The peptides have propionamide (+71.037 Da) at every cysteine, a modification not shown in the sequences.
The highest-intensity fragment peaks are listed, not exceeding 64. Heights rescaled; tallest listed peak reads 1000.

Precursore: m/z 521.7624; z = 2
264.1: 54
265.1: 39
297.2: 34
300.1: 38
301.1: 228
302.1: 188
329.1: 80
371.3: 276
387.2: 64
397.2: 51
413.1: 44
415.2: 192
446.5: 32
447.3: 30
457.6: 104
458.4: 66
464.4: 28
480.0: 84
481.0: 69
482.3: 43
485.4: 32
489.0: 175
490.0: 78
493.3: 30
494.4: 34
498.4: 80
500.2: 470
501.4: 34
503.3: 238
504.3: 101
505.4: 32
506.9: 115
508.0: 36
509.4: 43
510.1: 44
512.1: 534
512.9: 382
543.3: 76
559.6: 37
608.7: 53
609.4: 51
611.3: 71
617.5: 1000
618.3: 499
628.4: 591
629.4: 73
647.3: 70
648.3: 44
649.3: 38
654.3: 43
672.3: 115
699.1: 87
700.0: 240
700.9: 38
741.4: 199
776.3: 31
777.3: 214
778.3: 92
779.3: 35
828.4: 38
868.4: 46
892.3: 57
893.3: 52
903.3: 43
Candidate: N(deam)GEIQEPVR
Probability: 0.98
Elemental formula: C43H71N13O17 | Theoretical neutral mass: 1041.5091 Da | Error: +1.1 ppm | Share of listed intensity explained: 31% | Bond coverage: 5 of 8 | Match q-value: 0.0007 | Neutral mass: 1041.510 Da
Fragment ions:
* 302.1 = b3
* 371.3 = y3
* 387.2 = a4
* 397.2 = b4-H2O
* 415.2 = b4
* 482.3 = y4-H2O
* 500.2 = y4
* 501.4 = y4 isotope
* 543.3 = b5
* 611.3 = y5-NH3
* 628.4 = y5
* 629.4 = y5 isotope
* 654.3 = b6-H2O
* 672.3 = b6
* 741.4 = y6
* 868.4 = b8

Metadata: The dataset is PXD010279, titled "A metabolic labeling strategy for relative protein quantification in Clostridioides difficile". This one is from Clostridioides difficile 630. Sample details: strain: 630Δerm; material: cells; extract: cytosolic protein fraction; medium: brain heart infusion (BHI) complex medium; time: late exponential phase; internal standard: 15N-labelled cells grown on 15N-CDCM. Peptides were produced with trypsin as the protease. Spectra were recorded on LTQ Orbitrap Velos using CID fragmentation. Fragment masses are of low resolution, good to about 0.5 m/z.